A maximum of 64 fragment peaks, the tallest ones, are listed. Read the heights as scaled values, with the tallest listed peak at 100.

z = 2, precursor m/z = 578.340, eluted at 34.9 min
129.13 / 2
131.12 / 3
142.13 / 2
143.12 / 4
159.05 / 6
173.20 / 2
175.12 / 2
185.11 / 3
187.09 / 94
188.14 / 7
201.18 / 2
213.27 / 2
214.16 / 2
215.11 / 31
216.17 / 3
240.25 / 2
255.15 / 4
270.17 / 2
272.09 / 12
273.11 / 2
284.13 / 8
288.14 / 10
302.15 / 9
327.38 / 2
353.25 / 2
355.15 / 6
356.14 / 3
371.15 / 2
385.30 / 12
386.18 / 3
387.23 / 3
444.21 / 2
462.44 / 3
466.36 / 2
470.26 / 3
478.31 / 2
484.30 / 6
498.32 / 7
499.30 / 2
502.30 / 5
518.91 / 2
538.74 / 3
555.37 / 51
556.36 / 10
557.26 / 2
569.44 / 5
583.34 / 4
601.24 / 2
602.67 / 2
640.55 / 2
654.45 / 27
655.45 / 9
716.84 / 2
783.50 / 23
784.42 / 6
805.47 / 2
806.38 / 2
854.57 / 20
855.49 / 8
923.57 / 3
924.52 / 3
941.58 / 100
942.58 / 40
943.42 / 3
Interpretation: TLSAEVGILPR (confident, 99%)
PTMs: none | Elemental formula: C51H90N14O16 | Monoisotopic mass: 1154.6659 Da | Share of listed intensity explained: 84% | Protein: Polyribonucleotide nucleotidyltransferase (pnp, B8I2R5) | Species: Ruminiclostridium cellulolyticum | Neutral mass: 1154.665 Da | Order taken from the database: T1-L2
Interpreted peaks:
  941.58 y9
  187.09 a2
  555.37 y5
  942.58 y9 M+1
  215.11 b2
  654.45 y6
  783.50 y7
  854.57 y8
  385.30 y3
  272.09 y2
  556.36 y5 M+1
  302.15 b3
  655.45 y6 M+1
  284.13 b3-H2O
  855.49 y8 M+1
  498.32 y4
  484.30 b5-H2O
  355.15 b4-H2O
  784.42 y7 M+1
  569.44 parent-H2O^2
  502.30 b5
  583.34 b6-H2O
  255.15 y2-NH3
  923.57 y9-H2O
  386.18 y3 M+1
  601.24 b6
  499.30 y4 M+1
  175.12 y1

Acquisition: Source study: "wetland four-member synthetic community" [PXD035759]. Conditions of this sample: organism: Ruminiclostridium cellulolyticum + Desulfovibrio vulgaris + Methanospirillum hungatei + Methanosaeta concilii; strain: H10 + Hildenborough + JF-1 + GP6; material: cells (quad-culture cell pellet); medium: modified VM medium with 10 g/L cellulose. Digestion was done with trypsin. Fragmentation: HCD; instrument: LTQ Orbitrap Elite. Fragments were measured at unit resolution, so match them within 0.5 m/z.